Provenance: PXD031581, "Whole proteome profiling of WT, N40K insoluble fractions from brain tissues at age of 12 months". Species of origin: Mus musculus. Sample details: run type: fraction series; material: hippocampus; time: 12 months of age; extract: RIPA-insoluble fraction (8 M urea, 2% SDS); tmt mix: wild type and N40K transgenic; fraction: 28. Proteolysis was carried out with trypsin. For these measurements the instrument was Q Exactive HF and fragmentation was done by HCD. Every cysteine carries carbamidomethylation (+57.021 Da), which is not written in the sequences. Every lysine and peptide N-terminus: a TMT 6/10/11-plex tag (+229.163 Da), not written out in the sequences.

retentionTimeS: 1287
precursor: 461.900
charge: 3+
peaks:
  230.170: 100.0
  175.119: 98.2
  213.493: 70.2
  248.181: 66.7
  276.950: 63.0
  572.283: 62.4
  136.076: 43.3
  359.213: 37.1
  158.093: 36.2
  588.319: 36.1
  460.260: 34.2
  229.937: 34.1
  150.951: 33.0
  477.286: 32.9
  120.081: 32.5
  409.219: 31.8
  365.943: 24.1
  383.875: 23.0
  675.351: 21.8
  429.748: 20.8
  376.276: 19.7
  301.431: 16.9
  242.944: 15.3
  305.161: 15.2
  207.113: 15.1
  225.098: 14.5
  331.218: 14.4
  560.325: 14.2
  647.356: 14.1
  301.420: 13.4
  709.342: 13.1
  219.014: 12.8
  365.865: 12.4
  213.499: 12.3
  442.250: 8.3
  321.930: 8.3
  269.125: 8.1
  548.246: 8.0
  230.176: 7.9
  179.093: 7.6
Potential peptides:
1. ETQSHYSFR - very high, 99%
Molecular formula: C58[13C]4H91N16[15N]O19; Monoisotopic mass: 1382.6782 Da; Explained intensity: 54%; Backbone bonds with an ion: 7 of 8; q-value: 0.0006; From protein: Protocadherin-19 (Pcdh19, Q80TF3); Residues: 199-207
Explained peaks: {"230.170": "tag ion", "175.119": "y1", "572.283": "y4", "136.076": "imm. Y", "359.213": "b1", "158.093": "y1-NH3", "588.319": "b3", "460.260": "b2", "120.081": "imm. F", "409.219": "y3", "675.351": "b4", "305.161": "y2-NH3", "225.098": "SH internal", "331.218": "a1", "560.325": "a3", "647.356": "a4", "709.342": "y5", "442.250": "b2-H2O"}